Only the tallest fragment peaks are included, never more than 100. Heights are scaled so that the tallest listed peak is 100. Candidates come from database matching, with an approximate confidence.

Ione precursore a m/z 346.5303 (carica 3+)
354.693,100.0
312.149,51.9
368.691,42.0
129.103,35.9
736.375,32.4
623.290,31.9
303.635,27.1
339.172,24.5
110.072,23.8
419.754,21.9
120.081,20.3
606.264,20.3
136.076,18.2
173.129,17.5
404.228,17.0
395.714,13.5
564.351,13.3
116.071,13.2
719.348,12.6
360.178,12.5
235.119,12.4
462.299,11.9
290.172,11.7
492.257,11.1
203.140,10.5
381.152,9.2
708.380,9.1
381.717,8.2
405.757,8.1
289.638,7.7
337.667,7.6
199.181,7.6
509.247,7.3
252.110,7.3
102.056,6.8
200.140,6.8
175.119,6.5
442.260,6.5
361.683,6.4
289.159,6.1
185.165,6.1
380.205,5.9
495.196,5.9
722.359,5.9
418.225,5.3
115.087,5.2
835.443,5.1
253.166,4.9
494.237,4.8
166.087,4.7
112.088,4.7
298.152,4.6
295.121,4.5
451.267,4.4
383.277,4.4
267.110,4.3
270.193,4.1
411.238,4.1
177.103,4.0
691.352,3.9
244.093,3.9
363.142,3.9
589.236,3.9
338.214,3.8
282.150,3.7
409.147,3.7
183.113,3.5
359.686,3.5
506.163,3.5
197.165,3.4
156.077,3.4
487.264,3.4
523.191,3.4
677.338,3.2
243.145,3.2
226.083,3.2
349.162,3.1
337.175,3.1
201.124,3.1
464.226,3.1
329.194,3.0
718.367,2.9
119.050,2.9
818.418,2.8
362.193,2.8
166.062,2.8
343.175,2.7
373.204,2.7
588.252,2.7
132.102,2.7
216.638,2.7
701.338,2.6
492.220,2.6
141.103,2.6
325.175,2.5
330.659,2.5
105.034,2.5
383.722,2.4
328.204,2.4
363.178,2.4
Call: KNHENIVIA (0.99)
Mods: none | Monoisotopic mass: 1036.5665 Da | Backbone bonds with an ion: 6 of 8 | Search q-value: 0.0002 | Residues whose order the peaks leave open: K1-N2, I8-A9
Labelled peaks: 312.149 -> b5++, 368.691 -> b6++, 736.375 -> b6, 623.290 -> b5, 303.635 -> b5-NH3++, 110.072 -> immonium H, 606.264 -> b5-NH3, 719.348 -> b6-NH3, 360.178 -> b6-NH3++, 203.140 -> y2, 381.152 -> internal-NHE, 708.380 -> a6, 509.247 -> b4, 102.056 -> immonium E, 380.205 -> b3, 495.196 -> internal-NHEN, 418.225 -> b7++, 835.443 -> b7, 494.237 -> internal-HENI, 363.142 -> internal-NHE-H2O, 359.686 -> b6-H2O++, 243.145 -> b2, 718.367 -> b6-H2O, 818.418 -> b7-NH3, 362.193 -> b3-H2O, 492.220 -> b4-NH3, 363.178 -> b3-NH3

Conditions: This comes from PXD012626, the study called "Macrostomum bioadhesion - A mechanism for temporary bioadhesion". The sample originates from Macrostomum lignano. Experimental condition: strain: DV1; material: tail tissue; extract: deglycosylated. Proteins were proteolysed with Lys-N. Measured on Q Exactive (HCD).